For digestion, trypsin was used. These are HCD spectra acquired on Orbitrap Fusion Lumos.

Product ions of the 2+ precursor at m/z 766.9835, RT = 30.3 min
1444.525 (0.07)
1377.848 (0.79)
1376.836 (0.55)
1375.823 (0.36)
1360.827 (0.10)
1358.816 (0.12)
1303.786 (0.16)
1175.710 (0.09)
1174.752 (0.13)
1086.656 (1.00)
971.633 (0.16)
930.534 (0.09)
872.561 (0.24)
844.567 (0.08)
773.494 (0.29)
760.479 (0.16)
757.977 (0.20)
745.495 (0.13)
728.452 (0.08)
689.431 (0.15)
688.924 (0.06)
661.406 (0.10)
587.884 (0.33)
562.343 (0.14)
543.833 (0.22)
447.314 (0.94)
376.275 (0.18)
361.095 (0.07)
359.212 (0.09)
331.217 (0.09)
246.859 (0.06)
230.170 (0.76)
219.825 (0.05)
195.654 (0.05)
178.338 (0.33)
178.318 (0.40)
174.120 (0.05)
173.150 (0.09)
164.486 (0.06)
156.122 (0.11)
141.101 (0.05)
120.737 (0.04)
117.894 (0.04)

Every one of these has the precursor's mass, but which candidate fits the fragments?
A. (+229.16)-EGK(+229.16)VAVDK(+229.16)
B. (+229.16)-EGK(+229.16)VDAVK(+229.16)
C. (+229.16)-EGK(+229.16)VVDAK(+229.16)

Choice C, (+229.16)-EGK(+229.16)VVDAK(+229.16). How many b and y ions does each candidate match? 8 for A, 8 for B and 13 for C.

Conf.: 99%
Labelled peaks:
b6 1086.656
y2 447.314
whole tag 230.170
y7^2 587.884
b3 773.494
b4 872.561
b6^2 543.833
precursor-18^2 757.977
y1 376.275
y5 760.479
b5 971.633
y3 562.343
y7 1174.752
a3 745.495
y4 661.406
b1 359.212
a1 331.217
a4 844.567